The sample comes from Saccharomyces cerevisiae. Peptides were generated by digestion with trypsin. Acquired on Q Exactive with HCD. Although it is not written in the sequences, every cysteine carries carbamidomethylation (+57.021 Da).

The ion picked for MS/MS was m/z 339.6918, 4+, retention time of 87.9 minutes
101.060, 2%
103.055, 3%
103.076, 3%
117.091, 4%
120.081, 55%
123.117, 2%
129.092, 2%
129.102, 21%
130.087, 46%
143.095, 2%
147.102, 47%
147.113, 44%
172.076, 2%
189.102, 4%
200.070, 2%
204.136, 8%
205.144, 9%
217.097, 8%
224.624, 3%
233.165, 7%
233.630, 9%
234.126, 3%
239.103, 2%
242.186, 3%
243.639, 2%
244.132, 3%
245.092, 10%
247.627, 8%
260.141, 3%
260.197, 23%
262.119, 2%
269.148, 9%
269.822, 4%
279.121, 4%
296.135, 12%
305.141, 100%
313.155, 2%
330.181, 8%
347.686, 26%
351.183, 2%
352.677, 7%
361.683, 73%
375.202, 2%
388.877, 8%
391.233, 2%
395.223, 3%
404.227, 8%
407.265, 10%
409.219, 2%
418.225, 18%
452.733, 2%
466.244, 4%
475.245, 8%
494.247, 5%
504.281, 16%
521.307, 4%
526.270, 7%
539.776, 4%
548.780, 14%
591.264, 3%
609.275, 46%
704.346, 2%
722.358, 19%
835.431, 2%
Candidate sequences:
1. ERAHDLLNFIK 0.99
Mods: none; Molecular formula: C61H98N18O17; Theoretical neutral mass: 1354.7357 Da; Mass error: +1.7 ppm; Share of listed intensity explained: 72%; Cleavages seen: 7 of 10; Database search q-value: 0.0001; Precursor neutral mass: 1354.738 Da
Peak identities:
305.141,b5^2+
361.683,b6^2+
120.081,Imm-F
130.087,y1-17
609.275,b5
147.113,y1
260.197,y2
129.102,y1-18
722.358,b6
418.225,b7^2+
504.281,y4-17
548.780,b9^2+
296.135,b5-18^2+
407.265,y3
247.627,b4^2+
475.245,b8^2+
204.136,y3^2+
352.677,b6-18^2+
494.247,b4
466.244,b8-18^2+
521.307,y4
539.776,b9-18^2+
234.126,int NF-28
591.264,b5-18
242.186,y2-18
375.202,int LNF
409.219,b7-18^2+
262.119,int NF
704.346,b6-18